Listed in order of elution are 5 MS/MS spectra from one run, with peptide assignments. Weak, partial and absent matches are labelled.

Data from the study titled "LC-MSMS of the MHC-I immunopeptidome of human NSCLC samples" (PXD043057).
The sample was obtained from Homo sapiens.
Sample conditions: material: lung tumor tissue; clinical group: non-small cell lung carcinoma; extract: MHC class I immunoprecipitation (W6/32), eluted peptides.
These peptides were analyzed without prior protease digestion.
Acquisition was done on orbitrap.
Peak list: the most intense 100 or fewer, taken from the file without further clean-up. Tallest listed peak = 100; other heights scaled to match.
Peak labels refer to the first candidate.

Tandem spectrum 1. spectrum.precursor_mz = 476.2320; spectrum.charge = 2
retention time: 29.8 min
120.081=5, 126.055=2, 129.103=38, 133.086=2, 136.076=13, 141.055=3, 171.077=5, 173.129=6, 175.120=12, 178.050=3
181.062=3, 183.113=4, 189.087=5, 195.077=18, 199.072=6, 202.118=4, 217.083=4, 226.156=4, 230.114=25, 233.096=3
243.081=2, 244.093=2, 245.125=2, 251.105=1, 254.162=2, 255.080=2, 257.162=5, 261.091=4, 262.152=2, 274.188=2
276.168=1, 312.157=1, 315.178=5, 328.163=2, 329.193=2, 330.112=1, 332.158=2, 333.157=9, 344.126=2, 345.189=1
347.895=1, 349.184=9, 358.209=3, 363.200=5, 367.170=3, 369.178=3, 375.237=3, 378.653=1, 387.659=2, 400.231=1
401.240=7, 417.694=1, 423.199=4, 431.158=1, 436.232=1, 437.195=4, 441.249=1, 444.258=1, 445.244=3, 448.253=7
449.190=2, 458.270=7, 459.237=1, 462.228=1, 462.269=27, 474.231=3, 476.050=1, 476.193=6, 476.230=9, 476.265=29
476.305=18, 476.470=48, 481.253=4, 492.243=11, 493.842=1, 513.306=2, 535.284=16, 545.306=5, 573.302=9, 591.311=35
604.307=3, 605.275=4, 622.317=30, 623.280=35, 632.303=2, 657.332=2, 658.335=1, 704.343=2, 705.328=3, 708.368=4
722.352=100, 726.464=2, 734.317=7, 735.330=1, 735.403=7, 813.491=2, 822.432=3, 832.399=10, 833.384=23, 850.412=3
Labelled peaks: y(2) at 274.188, y(3) at 375.237, y(4) at 462.269, y(5) at 591.311, y(6) at 722.352, y(7) at 850.412, b(2) at 230.114, b(7) 2+ at 417.694, y(2)-NH3 at 257.162, y(3)-NH3 at 358.209, y(4)-H2O at 444.258, y(4)-NH3 at 445.244, y(5)-H2O at 573.302, y(6)-H2O at 704.343, y(6)-NH3 at 705.328, y(7)-H2O at 832.399, y(7)-NH3 at 833.384, b(3)-NH3 at 344.126, a(2) at 202.118, a(3) at 333.157, parent 2+ at 476.230, int(ST-H2O) at 171.077, int(ST) at 189.087, int(ES-H2O) at 199.072, int(ES) at 217.083, int(ME-CO) at 233.096, int(ME-H2O) at 243.081, int(ME) at 261.091, int(STR) at 345.189, int(ESTR) at 474.231
ID: TQMESTRV
Probability correct: 0.99
Not ruled out: n/a
Calculated monoisotopic mass: 950.4491 Da
Intensity explained: 41%
Backbone bonds with an ion: 7 of 7

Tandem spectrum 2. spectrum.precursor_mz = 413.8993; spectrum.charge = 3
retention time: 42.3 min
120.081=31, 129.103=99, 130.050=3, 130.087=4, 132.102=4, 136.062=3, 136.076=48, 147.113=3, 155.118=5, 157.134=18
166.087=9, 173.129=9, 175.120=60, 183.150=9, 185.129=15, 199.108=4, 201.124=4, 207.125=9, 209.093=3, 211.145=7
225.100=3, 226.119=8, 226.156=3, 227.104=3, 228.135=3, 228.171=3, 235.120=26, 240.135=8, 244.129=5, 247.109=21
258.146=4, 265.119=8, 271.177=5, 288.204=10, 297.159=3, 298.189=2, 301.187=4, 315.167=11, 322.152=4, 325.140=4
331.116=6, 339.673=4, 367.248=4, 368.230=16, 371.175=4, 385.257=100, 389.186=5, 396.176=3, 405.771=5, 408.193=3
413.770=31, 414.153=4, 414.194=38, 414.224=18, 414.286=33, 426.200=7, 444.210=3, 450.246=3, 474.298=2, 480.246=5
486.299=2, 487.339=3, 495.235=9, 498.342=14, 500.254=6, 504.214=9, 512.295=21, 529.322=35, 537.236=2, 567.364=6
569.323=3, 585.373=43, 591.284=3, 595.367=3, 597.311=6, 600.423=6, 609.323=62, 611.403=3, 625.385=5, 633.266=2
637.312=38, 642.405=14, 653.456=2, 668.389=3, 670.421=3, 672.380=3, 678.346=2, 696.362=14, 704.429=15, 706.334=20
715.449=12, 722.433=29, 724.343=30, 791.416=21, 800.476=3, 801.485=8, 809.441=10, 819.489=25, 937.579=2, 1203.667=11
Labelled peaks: y(1) at 175.120, y(2) at 288.204, y(3) at 385.257, y(4) at 498.342, y(5) at 585.373, y(6) at 722.433, y(7) at 819.489, y(8) 2+ at 474.298, y(2)-NH3 at 271.177, y(3)-H2O at 367.248, y(3)-NH3 at 368.230, y(5)-H2O at 567.364, y(6)-H2O at 704.429, b(4)-H2O at 500.254, b(5)-H2O at 637.312, b(6)-H2O at 724.343, a(2) at 265.119, int(PHS) at 322.152, int(KPHS) at 450.246, imm. Y at 136.076
ID: EYKPHSIPLR
Probability correct: 0.99
Not ruled out: n/a
Calculated monoisotopic mass: 1238.6772 Da
Intensity explained: 36%
Backbone bonds with an ion: 8 of 9

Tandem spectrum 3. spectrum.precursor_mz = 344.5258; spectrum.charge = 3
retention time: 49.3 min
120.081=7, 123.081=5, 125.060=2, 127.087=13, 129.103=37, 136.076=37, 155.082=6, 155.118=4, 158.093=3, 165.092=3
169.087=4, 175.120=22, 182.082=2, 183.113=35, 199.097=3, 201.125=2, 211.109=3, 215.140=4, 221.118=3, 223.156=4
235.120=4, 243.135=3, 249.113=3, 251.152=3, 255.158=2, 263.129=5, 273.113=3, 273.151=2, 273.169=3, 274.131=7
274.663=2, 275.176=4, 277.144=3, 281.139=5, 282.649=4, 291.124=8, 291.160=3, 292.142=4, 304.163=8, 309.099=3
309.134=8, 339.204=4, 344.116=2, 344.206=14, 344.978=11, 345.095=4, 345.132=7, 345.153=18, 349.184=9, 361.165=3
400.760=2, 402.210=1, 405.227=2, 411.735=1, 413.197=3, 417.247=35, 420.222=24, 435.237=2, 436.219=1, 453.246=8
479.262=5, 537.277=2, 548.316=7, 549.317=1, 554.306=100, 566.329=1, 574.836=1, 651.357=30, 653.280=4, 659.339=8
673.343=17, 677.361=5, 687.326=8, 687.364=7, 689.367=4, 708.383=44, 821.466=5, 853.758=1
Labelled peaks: no assignments
ID: not identified

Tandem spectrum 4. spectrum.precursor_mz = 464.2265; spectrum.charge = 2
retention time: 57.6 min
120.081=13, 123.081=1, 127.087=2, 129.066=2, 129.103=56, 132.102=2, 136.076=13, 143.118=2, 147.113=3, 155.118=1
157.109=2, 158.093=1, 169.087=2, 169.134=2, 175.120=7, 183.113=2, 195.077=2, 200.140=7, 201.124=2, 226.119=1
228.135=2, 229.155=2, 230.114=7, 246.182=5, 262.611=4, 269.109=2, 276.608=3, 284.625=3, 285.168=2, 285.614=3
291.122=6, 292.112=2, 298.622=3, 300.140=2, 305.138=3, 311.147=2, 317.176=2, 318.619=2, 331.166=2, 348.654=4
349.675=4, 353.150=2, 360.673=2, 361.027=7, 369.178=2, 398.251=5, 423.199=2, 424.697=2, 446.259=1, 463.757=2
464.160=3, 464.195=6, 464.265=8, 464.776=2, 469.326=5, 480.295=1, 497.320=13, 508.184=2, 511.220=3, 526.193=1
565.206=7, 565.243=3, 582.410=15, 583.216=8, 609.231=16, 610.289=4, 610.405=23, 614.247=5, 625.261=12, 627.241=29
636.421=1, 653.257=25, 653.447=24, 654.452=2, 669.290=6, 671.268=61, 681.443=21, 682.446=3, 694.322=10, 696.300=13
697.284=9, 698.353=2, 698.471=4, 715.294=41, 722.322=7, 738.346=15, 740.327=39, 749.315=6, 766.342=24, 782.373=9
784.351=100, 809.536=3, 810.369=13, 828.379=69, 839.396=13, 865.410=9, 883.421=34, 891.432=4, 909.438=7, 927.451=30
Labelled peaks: no assignments
ID: no peptide assigned

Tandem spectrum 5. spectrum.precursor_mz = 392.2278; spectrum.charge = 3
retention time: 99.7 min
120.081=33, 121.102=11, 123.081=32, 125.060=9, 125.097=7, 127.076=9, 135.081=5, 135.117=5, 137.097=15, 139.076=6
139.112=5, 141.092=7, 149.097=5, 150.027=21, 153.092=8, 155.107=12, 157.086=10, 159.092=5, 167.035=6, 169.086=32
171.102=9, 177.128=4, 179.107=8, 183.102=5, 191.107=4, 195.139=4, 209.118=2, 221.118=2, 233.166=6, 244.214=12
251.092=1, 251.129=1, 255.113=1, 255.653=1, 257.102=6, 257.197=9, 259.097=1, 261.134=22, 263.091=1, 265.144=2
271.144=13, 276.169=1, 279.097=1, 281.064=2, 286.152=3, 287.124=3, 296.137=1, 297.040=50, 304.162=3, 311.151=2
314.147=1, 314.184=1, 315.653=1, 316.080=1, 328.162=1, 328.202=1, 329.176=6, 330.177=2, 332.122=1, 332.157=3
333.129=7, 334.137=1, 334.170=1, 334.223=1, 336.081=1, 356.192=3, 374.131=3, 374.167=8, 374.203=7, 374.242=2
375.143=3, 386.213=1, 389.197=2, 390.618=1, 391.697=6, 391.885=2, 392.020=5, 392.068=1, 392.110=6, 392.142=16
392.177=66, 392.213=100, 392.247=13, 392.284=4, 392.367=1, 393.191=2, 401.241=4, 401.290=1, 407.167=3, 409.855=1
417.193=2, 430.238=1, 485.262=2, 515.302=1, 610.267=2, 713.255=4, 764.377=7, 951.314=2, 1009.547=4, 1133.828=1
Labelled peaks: no assignments
ID: not identified